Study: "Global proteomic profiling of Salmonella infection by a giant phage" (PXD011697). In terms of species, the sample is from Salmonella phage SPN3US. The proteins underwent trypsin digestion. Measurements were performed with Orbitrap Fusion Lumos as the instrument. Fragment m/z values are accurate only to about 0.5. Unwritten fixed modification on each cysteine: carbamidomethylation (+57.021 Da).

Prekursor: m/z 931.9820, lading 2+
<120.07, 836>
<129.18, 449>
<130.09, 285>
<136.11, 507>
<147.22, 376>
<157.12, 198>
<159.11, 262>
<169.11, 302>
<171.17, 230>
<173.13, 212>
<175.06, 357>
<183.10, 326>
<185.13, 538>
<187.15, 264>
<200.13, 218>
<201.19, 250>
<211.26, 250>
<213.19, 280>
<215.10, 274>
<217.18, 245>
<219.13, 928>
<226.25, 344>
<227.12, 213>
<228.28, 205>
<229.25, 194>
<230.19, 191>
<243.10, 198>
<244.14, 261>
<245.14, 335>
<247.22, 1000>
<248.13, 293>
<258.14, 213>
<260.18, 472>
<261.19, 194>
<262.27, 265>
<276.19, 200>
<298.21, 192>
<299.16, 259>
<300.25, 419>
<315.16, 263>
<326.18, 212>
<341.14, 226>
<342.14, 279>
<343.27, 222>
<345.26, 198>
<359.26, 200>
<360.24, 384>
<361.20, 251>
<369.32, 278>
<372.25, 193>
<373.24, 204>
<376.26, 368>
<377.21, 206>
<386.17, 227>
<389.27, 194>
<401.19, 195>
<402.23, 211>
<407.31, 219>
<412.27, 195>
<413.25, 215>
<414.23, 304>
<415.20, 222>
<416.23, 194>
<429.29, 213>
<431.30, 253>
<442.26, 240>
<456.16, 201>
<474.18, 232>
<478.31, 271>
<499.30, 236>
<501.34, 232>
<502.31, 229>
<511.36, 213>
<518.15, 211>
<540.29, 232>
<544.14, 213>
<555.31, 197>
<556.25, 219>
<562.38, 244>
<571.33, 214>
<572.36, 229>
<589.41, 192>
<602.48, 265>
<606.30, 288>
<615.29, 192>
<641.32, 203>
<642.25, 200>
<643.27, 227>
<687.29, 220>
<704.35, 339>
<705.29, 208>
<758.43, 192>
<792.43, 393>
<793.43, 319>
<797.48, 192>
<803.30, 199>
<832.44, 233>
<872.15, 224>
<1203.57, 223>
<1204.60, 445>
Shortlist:
- FVIADNPQWWQAFLK (prob. 99%)
PTMs: none
Formula: C92H127N21O21
Monoisotopic mass: 1861.9515 Da
Error: -1.1 ppm
Explained intensity: 24%
Cleavages seen: 10 of 14
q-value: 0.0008
Peak annotations: 247.22 = b2 | 219.13 = a2 | 260.18 = y2 | 129.18 = y1-H2O | 792.43 = y6 | 360.24 = b3 | 147.22 = y1 | 606.30 = y5 | 342.14 = b3-H2O | 478.31 = y4 | 602.48 = y9^2 | 159.11 = Imm-W | 431.30 = b4 | 643.27 = b6-NH3 | 1203.57 = y9 | 407.31 = y3 | 413.25 = b4-H2O | 389.27 = y3-H2O